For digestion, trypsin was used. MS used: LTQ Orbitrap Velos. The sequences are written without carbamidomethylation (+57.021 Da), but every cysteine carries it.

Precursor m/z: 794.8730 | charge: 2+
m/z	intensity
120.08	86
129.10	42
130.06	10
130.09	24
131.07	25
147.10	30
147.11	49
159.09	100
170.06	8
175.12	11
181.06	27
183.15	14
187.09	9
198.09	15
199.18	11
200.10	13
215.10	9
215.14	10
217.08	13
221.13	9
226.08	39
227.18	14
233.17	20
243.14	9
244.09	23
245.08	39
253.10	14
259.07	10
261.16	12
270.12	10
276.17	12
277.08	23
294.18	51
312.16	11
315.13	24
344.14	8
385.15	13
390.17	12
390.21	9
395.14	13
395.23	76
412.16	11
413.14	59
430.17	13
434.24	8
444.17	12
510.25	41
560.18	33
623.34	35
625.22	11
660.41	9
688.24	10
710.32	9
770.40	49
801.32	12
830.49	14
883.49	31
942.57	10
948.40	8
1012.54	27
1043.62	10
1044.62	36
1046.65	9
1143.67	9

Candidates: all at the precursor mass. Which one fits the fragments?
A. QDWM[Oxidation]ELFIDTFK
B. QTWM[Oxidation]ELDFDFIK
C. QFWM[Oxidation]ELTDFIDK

Option A.

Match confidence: 0.99
Ions assigned: [(147.11, "y1"), (294.18, "y2"), (395.23, "y3"), (510.25, "y4"), (623.34, "y5"), (770.40, "y6"), (883.49, "y7"), (1012.54, "y8"), (244.09, "b2"), (430.17, "b3"), (129.10, "y1-H2O"), (130.09, "y1-NH3"), (276.17, "y2-H2O"), (226.08, "b2-H2O"), (412.16, "b3-H2O"), (413.14, "b3-NH3"), (560.18, "b4-NH3"), (688.24, "b5-H2O"), (801.32, "b6-H2O"), (948.40, "b7-H2O"), (215.14, "internal-EL-CO"), (217.08, "internal-DT"), (233.17, "internal-LF-CO"), (243.14, "internal-EL"), (259.07, "internal-M[Oxidation]E-H2O"), (261.16, "internal-LF"), (277.08, "internal-M[Oxidation]E"), (390.17, "internal-M[Oxidation]EL"), (120.08, "Imm-F"), (159.09, "Imm-W")]